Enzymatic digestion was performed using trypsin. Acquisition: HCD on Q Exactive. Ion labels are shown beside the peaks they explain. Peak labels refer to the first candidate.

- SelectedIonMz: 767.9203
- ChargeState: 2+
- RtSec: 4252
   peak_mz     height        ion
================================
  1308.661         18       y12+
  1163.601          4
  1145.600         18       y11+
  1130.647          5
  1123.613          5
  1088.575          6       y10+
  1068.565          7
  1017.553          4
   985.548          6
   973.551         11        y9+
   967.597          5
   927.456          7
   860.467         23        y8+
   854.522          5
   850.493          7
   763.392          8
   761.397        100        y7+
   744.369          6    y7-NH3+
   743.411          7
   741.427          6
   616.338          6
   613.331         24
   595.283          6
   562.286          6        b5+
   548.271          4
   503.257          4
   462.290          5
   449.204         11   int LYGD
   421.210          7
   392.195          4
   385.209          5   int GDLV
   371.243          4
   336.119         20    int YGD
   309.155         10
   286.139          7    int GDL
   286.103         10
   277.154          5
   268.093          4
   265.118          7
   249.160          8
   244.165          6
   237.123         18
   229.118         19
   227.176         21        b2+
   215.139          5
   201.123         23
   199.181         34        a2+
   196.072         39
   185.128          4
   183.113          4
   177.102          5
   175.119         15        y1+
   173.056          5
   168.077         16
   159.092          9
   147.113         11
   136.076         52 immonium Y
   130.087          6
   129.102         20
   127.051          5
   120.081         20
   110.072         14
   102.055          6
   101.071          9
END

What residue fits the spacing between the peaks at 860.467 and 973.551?
That is a gap of 113.084, so it matches leucine or isoleucine (L/I) (residue mass 113.084).

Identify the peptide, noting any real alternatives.
LLYGDLVPTSGMIR
Certainty: very strong